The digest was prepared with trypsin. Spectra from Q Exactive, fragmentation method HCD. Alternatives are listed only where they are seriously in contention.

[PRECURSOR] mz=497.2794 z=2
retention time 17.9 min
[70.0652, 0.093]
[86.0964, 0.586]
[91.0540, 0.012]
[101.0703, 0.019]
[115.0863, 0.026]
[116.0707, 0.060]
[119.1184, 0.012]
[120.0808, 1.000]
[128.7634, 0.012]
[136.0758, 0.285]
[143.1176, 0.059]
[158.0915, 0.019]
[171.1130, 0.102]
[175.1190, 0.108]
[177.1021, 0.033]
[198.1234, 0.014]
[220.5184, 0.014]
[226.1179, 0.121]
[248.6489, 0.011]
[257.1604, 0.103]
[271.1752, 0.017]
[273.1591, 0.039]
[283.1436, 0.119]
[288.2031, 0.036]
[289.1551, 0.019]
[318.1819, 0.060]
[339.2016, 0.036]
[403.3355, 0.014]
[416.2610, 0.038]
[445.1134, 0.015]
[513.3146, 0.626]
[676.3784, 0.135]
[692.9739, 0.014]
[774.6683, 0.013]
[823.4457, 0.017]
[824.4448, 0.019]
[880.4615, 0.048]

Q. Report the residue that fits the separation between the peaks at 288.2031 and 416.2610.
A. They sit 128.0579 apart, and that matches glutamine (Q) (residue mass 128.0586).

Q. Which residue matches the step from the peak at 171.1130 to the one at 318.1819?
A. Observed difference: 147.0689. Matching residue: phenylalanine (F). Residue mass: 147.0684.

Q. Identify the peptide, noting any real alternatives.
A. LGFYPQIR, high, 99%

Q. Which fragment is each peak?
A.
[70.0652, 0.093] [imm(P)]
[86.0964, 0.586] [imm(L/I)]
[91.0540, 0.012] [unassigned]
[101.0703, 0.019] [imm(Q)]
[115.0863, 0.026] [unassigned]
[116.0707, 0.060] [unassigned]
[119.1184, 0.012] [unassigned]
[120.0808, 1.000] [imm(F)]
[128.7634, 0.012] [unassigned]
[136.0758, 0.285] [imm(Y)]
[143.1176, 0.059] [a2+]
[158.0915, 0.019] [y1-NH3+]
[171.1130, 0.102] [b2+]
[175.1190, 0.108] [y1+]
[177.1021, 0.033] [unassigned]
[198.1234, 0.014] [int. PQ-CO]
[220.5184, 0.014] [unassigned]
[226.1179, 0.121] [int. PQ]
[248.6489, 0.011] [y4-NH3++]
[257.1604, 0.103] [y4++]
[271.1752, 0.017] [y2-NH3+]
[273.1591, 0.039] [unassigned]
[283.1436, 0.119] [unassigned]
[288.2031, 0.036] [y2+]
[289.1551, 0.019] [unassigned]
[318.1819, 0.060] [b3+]
[339.2016, 0.036] [int. PQI]
[403.3355, 0.014] [unassigned]
[416.2610, 0.038] [y3+]
[445.1134, 0.015] [unassigned]
[513.3146, 0.626] [y4+]
[676.3784, 0.135] [y5+]
[692.9739, 0.014] [unassigned]
[774.6683, 0.013] [unassigned]
[823.4457, 0.017] [y6+]
[824.4448, 0.019] [unassigned]
[880.4615, 0.048] [y7+]